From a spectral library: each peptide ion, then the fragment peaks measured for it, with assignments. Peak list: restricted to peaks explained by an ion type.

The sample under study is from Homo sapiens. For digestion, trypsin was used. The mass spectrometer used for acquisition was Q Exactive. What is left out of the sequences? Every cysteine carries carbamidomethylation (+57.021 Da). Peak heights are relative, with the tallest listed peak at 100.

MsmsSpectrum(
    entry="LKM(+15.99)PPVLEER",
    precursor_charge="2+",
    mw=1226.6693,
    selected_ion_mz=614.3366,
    masses=np.array([86.096, 175.118, 242.185, 304.162, 325.221, 371.209, 389.219, 420.232, 461.752, 493.747, 557.796, 582.338, 742.403, 839.455, 922.494, 986.487]),
    heights=np.array([16, 7, 58, 7, 13, 5, 40, 11, 5, 21, 9, 18, 8, 100, 7, 34]),
    ion=["imm(L/I)", "y1", "b2", "y2", "b3-CH4SO", "b3-H2O", "b3", "y7++", "y8-CH4SO++", "y8++", "y9++", "prec-CH4SO++", "y6", "y7", "y8-CH4SO", "y8"]
)
Probability: 0.99